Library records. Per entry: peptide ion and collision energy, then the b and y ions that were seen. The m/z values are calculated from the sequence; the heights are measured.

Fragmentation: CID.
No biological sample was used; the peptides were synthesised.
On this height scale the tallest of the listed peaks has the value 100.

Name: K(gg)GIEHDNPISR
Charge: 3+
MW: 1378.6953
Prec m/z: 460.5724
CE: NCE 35
# Mass	Relative intensity	ion
175.119	6	y1
236.648	31	y4²⁺
262.151	13	y2
293.669	4	y5²⁺
300.167	7	b2
340.180	34	b5²⁺
351.182	4	y6²⁺
375.235	26	y3
397.693	69	b6²⁺
413.251	10	b3
419.712	15	y7²⁺
454.715	95	b7²⁺
472.288	100	y4
484.233	9	y8²⁺
503.241	12	b8²⁺
540.775	14	y9²⁺
542.293	12	b4
559.783	7	b9²⁺
569.286	51	y10²⁺
586.331	38	y5
603.299	6	b10²⁺
679.352	7	b5
701.358	24	y6
794.379	4	b6
908.422	6	b7
END

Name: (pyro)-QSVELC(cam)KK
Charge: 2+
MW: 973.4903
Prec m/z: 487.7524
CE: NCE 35
# Mass	Relative intensity	ion
147.113	5	y1
199.071	1	b2
274.665	8	y4²⁺
275.208	12	y2
298.140	17	b3
339.186	10	y5²⁺
388.720	20	y6²⁺
414.700	2	b7²⁺
427.182	32	b4
432.236	4	y7²⁺
435.238	68	y3
540.266	11	b5
548.323	100	y4
677.365	43	y5
700.297	4	b6
776.433	2	y6
828.392	1	b7
END

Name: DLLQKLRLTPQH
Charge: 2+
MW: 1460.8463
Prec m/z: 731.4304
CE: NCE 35
# Mass	Relative intensity	ion
229.118	6	b2
284.135	4	y2
342.202	15	b3
356.224	3	b6²⁺
376.214	4	y6²⁺
381.188	51	y3
432.756	4	y7²⁺
434.274	4	b7²⁺
470.261	7	b4
482.236	11	y4
490.816	6	b8²⁺
496.804	5	y8²⁺
541.340	7	b9²⁺
560.833	17	y9²⁺
589.866	17	b10²⁺
595.320	12	y5
598.356	12	b5
617.375	38	y10²⁺
653.896	40	b11²⁺
673.917	79	y11²⁺
711.440	62	b6
751.421	18	y6
864.505	46	y7
867.541	27	b7
980.625	25	b8
992.600	22	y8
1081.673	100	b9
1120.659	11	y9
1178.726	3	b10
1233.743	4	y10
1306.784	62	b11
END

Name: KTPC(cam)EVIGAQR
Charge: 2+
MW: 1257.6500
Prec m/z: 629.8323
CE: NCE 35
# Mass	Relative intensity	ion
230.150	4	b2
374.215	2	y3
386.719	2	y7²⁺
431.236	11	y4
466.735	4	y8²⁺
515.261	100	y9²⁺
544.320	9	y5
565.785	22	y10²⁺
616.276	1	b5
643.389	7	y6
772.431	9	y7
828.428	3	b7
932.462	4	y8
1029.515	56	y9
1084.546	1	b10
1130.562	10	y10
END

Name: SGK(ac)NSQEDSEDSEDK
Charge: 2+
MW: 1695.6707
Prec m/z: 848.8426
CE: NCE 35
# Mass	Relative intensity	ion
262.140	8	y2
315.166	43	b3
391.182	8	y3
429.209	20	b4
478.214	43	y4
516.241	13	b5
591.226	6	y10²⁺
593.241	52	y5
610.239	4	b11²⁺
644.300	16	b6
691.763	3	y12²⁺
722.284	29	y6
773.342	29	b7
776.816	54	y13²⁺
805.327	5	y14²⁺
809.316	75	y7
888.369	32	b8
924.343	90	y8
975.401	8	b9
1053.385	100	y9
1104.444	22	b10
1181.444	38	y10
1219.471	40	b11
1268.476	87	y11
1306.503	7	b12
1382.519	70	y12
1435.546	18	b13
1550.573	14	b14
END

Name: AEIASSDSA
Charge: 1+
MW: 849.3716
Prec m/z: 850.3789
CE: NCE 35
# Mass	Relative intensity	ion
292.114	2	y3
314.171	6	b3
385.208	13	b4
466.178	25	y5
472.240	31	b5
537.215	38	y6
559.272	16	b6
650.299	30	y7
674.299	61	b7
761.331	100	b8
779.342	3	y8
END